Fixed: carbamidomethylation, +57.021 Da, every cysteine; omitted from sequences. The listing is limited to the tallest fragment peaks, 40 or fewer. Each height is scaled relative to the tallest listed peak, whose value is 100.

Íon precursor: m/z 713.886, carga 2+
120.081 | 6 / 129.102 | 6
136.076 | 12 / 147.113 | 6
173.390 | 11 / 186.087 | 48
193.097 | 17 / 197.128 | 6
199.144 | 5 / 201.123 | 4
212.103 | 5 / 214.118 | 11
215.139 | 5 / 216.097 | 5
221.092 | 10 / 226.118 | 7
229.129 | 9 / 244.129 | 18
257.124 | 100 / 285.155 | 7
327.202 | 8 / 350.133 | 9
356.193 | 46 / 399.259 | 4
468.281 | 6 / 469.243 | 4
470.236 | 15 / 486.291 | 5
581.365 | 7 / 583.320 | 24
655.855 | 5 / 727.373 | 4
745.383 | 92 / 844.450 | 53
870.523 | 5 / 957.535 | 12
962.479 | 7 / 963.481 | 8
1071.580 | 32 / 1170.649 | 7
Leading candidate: [Carbamyl]-AAAVNIVPNSTGAAK (0.90)
Modified residues: carbamylation on the N-terminus | Theoretical neutral mass: 1425.7576 Da | Bond coverage: 7 of 14 | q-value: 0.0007 | Stretches of unproven order: A1-A2, P8-A14
Fragment assignments:
147.113,y1
745.383,y8
844.450,y9
957.535,y10
1071.580,y11
1170.649,y12
186.087,b2
257.124,b3
356.193,b4
470.236,b5
583.320,b6
129.102,y1-H2O
201.123,y2-NH3
727.373,y8-H2O
963.481,b10-NH3
229.129,a3
197.128,int VP
212.103,int PN
214.118,int VN
285.155,int AVN
327.202,int VNI

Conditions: Experimental condition: organism: human gut microbiota; material: fecal microbes (stool). The digesting enzyme was trypsin. MS2 spectra: HCD, acquired on Orbitrap Fusion.